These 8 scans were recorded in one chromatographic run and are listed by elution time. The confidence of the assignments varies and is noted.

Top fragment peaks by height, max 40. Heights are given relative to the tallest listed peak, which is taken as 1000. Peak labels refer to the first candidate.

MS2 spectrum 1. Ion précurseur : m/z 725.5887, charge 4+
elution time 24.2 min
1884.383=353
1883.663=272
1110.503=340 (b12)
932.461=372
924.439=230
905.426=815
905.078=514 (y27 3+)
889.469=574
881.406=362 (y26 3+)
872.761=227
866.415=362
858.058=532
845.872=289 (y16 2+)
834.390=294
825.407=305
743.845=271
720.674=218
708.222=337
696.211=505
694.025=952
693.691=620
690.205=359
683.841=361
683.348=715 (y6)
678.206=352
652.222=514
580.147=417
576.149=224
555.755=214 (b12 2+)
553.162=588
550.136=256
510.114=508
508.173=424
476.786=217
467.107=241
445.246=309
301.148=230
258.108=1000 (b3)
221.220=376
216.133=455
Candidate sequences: {"GEAAAERPGEAAVASS[+79.9663]PSKANGQENGHVK": 0.35, "GEAAAERPGEAAVAS[+79.9663]SPSKANGQENGHVK": 0.10, "GEAAAERPGEAAVASSPS[+79.9663]KANGQENGHVK": 0.10}
The doubt is over which residue is modified.

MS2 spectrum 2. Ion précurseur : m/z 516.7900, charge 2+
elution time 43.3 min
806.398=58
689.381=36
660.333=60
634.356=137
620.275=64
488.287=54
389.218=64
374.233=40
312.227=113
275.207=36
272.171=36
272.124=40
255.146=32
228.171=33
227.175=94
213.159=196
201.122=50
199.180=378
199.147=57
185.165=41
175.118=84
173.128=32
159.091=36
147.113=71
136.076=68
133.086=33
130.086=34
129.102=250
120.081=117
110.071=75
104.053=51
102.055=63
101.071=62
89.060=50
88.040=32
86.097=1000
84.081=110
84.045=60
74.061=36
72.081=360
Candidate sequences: unidentified

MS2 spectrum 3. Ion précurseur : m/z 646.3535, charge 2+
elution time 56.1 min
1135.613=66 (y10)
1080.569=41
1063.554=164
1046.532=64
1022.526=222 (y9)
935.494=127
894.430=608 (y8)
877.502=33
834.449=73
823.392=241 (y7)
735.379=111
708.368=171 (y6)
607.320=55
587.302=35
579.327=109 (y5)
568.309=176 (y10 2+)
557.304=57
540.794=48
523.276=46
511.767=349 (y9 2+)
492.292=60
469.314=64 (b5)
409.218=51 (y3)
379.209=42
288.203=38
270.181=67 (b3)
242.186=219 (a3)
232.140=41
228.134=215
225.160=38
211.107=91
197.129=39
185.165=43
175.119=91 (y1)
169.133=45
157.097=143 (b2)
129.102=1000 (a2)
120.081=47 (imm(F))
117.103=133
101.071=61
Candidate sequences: {"GVLKADEGISFR": 0.99}
Mass error: -0.6 ppm

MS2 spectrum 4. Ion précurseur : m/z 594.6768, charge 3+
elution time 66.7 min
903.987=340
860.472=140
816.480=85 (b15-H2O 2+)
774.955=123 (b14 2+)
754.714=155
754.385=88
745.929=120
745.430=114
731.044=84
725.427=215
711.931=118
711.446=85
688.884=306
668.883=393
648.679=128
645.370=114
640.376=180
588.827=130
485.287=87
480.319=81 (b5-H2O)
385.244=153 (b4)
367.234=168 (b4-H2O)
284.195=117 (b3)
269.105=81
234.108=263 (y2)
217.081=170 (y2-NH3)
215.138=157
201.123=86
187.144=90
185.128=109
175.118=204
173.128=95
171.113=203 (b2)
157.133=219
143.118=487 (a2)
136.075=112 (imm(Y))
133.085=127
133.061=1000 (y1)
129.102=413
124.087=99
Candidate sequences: {"GILTLKYPIEHGIITN": 0.90}
Mass error: -0.1 ppm

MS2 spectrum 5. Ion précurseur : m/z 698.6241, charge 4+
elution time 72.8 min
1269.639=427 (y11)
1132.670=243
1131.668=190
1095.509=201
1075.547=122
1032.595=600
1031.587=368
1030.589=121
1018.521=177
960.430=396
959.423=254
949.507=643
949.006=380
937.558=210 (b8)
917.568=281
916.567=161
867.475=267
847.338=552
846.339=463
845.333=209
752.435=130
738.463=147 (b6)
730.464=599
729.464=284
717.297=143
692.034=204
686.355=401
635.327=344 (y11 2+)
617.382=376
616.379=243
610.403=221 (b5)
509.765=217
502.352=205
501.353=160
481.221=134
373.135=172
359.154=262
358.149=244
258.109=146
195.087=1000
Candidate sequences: {"IRNIIQQAIDAGEVPSYNAFVKESK via the M+1 peak": 0.60}

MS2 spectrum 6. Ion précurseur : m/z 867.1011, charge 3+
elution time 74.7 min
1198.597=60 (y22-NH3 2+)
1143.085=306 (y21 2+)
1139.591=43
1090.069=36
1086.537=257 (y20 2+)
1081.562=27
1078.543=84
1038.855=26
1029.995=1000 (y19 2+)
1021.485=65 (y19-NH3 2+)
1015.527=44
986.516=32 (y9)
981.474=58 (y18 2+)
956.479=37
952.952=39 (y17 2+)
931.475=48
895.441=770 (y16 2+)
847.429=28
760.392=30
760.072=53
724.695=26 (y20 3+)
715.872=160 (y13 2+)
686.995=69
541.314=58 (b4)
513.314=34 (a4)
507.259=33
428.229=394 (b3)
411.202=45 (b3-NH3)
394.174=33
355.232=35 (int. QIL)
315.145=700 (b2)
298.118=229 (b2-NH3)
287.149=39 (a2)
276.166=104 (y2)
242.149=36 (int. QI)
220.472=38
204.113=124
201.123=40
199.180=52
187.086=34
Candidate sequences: {"WQILPGDPFDNSSRPSQVVAETR": 0.90}
Mass error: -0.5 ppm

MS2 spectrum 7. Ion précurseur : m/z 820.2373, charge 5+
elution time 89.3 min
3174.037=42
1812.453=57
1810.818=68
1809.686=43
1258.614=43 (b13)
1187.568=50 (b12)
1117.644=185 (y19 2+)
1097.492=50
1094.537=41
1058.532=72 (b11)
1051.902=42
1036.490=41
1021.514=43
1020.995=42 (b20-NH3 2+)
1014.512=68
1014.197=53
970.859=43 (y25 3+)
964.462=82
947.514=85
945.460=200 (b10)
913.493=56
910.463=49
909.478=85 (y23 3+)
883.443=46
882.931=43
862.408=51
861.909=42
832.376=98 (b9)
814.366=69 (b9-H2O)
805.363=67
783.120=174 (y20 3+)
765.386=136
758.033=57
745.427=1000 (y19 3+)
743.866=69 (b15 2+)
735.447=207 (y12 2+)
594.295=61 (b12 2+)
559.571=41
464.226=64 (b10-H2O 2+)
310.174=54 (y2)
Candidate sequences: {"KDGNASGTTLLEALDC[+47.9847]ILPPTRPTDKPLRLPLQDVYK": 0.35}

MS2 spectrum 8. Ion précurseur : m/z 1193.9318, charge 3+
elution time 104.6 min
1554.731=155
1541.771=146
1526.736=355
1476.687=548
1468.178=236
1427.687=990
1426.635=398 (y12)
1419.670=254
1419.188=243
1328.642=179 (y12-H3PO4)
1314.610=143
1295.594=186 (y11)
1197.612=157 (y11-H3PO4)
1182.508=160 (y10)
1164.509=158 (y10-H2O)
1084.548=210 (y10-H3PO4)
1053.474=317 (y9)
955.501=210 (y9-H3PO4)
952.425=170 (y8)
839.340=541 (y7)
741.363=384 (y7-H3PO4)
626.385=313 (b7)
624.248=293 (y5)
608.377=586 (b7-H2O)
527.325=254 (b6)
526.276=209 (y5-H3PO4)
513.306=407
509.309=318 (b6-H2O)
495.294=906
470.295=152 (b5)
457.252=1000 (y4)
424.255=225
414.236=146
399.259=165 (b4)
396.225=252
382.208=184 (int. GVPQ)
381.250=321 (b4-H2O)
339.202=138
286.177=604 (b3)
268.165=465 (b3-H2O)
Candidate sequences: {"AITIAGVPQSVTECVKQICLVMLETLSQS[+79.9663]PQGR": 0.90}
Mass error: -4.9 ppm

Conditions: This sample is of Homo sapiens origin. Enzymatic digestion was performed using trypsin. The spectra come from Q Exactive HF-X, and fragmentation was by HCD.